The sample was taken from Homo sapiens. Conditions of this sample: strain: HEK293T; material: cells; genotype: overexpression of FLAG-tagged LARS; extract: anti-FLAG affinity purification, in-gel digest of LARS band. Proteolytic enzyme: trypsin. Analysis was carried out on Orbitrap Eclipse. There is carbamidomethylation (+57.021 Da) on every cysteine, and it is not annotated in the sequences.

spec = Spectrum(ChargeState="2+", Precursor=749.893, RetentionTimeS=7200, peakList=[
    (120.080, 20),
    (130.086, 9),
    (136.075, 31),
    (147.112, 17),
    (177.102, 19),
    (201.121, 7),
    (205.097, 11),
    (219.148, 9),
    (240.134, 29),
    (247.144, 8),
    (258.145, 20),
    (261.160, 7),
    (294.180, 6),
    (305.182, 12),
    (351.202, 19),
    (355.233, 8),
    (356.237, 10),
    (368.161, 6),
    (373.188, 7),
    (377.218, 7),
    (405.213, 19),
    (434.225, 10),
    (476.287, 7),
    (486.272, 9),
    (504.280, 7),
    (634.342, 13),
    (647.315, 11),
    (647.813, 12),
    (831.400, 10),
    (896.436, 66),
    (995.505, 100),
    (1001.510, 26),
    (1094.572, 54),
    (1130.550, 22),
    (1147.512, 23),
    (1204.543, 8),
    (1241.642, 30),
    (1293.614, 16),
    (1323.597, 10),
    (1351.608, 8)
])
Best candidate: GSIFVVFDSIESAK
Probability: 99%
Intensity explained: 64%
Cleavages seen: 8 of 13
Protein: Lupus La protein (SSB, P05455)
Location: 152-165
Taxon: Homo sapiens
Measured neutral mass: 1497.771 Da
Residues whose order the peaks leave open: G1-I3, F7-D8, S9-I10, S12-A13
Interpreted peaks: immonium F = 120.080, y1-17 = 130.086, y1 = 147.112, y2-17 = 201.121, int(FV-28) = 219.148, b3-18 = 240.134, int(FV) = 247.144, b3 = 258.145, int(IF) = 261.160, y3 = 305.182, a4 = 377.218, b4 = 405.213, y4 = 434.225, a5 = 476.287, b5-18 = 486.272, b5 = 504.280, y6 = 634.342, y8 = 896.436, y9 = 995.505, y10 = 1094.572, y11 = 1241.642